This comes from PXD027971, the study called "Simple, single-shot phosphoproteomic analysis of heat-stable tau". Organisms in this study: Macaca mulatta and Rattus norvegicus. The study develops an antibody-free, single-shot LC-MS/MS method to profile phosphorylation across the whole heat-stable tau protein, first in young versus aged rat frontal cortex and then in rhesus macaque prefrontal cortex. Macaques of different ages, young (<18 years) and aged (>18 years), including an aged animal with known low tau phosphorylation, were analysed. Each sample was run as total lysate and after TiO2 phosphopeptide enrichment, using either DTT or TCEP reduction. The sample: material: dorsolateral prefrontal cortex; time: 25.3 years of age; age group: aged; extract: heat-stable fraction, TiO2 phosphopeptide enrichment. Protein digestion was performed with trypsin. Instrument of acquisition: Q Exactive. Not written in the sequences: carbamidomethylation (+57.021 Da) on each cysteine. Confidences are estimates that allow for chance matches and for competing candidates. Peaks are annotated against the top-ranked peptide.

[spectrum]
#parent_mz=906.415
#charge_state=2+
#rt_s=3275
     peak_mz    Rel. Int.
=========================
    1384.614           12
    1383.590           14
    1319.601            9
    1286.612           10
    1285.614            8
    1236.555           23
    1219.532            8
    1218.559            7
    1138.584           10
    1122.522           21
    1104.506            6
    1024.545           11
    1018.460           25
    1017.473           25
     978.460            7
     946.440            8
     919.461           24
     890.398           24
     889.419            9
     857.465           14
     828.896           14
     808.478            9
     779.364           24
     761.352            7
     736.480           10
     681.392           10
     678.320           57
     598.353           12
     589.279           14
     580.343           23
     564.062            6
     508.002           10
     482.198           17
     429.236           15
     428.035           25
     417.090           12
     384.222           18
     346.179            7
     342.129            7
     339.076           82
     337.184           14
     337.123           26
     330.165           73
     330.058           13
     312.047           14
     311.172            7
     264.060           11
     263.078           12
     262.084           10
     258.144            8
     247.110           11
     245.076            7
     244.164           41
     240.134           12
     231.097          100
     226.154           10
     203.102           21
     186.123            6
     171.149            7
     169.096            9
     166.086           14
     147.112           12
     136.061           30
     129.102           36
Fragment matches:
y1: 147.112
y2: 244.164
y4: 482.198
y6: 678.320
y7: 779.364
y10: 1122.522
y11: 1236.555
y12: 1383.590
b2: 231.097
b3: 330.165
b4: 429.236
y1-H2O: 129.102
y2-H2O: 226.154
y4-H3PO4: 384.222
y6-H3PO4: 580.343
y7-H3PO4: 681.392
y7-H2O: 761.352
y8-H2O: 889.419
y8-NH3: 890.398
y9-H2O: 1017.473
y9-NH3: 1018.460
y10-H3PO4: 1024.545
y10-H2O: 1104.506
y11-H3PO4: 1138.584
y11-NH3: 1219.532
y12-H3PO4: 1285.614
y12-CH4SO: 1319.601
a2: 203.102
internal VM(+15.99): 247.110
internal M(+15.99)N: 262.084
internal VVM(+15.99): 346.179
y12-H3PO4 M+1: 1286.612
Assignment: TEVVM(+15.99)NSQQTPVGT(+79.97)PK [very high, 99%]
Formula: C72H123N20O30PS; Calculated mass: 1810.8172 Da; Bonds covered: 10 of 15; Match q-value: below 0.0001; Precursor neutral mass: 1810.815 Da; Stretches of unproven order: T1-E2, S7-Q9, P11-V12, G13-T14